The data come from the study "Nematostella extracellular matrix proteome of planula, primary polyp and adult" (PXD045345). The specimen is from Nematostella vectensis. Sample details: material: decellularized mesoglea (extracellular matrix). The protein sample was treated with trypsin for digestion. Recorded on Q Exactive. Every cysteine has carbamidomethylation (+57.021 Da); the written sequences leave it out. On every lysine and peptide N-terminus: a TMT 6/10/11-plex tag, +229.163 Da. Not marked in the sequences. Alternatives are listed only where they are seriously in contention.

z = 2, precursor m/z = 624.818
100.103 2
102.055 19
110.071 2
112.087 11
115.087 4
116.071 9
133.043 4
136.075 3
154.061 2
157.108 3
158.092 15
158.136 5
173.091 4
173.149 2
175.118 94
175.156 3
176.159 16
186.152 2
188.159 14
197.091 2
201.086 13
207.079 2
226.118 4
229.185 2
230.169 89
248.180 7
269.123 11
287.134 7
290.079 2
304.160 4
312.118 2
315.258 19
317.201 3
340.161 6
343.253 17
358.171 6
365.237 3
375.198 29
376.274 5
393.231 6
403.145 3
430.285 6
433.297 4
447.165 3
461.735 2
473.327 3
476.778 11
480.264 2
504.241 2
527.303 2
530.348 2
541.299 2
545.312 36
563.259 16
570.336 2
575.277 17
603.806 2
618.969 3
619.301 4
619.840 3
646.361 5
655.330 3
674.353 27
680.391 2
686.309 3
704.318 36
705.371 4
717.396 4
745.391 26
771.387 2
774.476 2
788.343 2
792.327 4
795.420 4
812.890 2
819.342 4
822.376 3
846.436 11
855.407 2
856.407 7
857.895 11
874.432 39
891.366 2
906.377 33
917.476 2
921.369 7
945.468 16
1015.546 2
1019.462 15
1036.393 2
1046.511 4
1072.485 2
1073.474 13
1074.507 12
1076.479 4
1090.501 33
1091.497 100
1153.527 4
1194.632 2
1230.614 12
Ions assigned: 175.12 -> y1; 230.17 -> cleaved tag; 874.43 -> b6; 704.32 -> y6; 545.31 -> b3; 906.38 -> y8; 375.20 -> y3; 674.35 -> b4; 745.39 -> b5; 102.06 -> imm(E); 315.26 -> a1; 343.25 -> b1; 575.28 -> y5; 945.47 -> b7; 158.09 -> y1-NH3; 201.09 -> EA internal; 1074.51 -> b8; 112.09 -> imm(R-NH3); 846.44 -> a6; 287.13 -> y2-NH3; 358.17 -> y3-NH3; 430.29 -> b2; 646.36 -> a4; 304.16 -> y2; 819.34 -> y7; 173.09 -> EA-CO internal; 1046.51 -> a8; 717.40 -> a5; 686.31 -> y6-H2O; 157.11 -> y1-H2O; 403.15 -> SDEA internal; 917.48 -> a7; 504.24 -> y4; 527.30 -> b3-H2O
Possible peptides:
  ISDEAEAER (99%)
PTMs: only the fixed ones
Theoretical neutral mass: 1247.6196 Da
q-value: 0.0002
Precursor neutral mass: 1247.621 Da